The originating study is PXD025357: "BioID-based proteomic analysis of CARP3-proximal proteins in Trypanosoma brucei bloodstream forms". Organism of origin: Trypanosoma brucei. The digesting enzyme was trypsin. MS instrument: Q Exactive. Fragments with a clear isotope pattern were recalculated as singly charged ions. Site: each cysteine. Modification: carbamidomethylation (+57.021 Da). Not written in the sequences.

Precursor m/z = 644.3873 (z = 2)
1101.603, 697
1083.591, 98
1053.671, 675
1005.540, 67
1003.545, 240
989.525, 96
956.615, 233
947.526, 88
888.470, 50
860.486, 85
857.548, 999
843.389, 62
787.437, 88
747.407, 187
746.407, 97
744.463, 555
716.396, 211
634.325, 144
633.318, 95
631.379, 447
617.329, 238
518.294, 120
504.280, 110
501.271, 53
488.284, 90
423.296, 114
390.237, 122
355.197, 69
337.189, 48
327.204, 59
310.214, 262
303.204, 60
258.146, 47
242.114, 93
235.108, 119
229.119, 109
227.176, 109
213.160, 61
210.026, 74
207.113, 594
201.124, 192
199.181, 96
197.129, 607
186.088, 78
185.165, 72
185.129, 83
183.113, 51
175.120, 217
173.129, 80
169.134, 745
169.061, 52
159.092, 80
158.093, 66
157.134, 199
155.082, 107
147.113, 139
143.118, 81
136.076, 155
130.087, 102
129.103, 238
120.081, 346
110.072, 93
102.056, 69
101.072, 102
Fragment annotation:
y8 857.548
y10 1053.671
a2 207.113
y7 744.463
y6 631.379
Imm-F 120.081
internal PVL 310.214
y1-H2O 129.103
y9 956.615
y1 147.113
y4 390.237
y5 518.294
b2 235.108
internal PVLL 423.296
Imm-Q 101.072
y1-NH3 130.087
y3 303.204
y5-NH3 501.271
What it could be:
#1 SFPVLLLQSGVK (99%)
Modifications: none; Formula: C61H102N14O16; Theoretical neutral mass: 1286.7598 Da; Precursor error: +0.2 ppm; Explained intensity: 45%; Cleavages seen: 9 of 11; Organism: Trypanosoma brucei; Measured neutral mass: 1286.760 Da; Residues the ladder does not order: S1-F2, G10-V11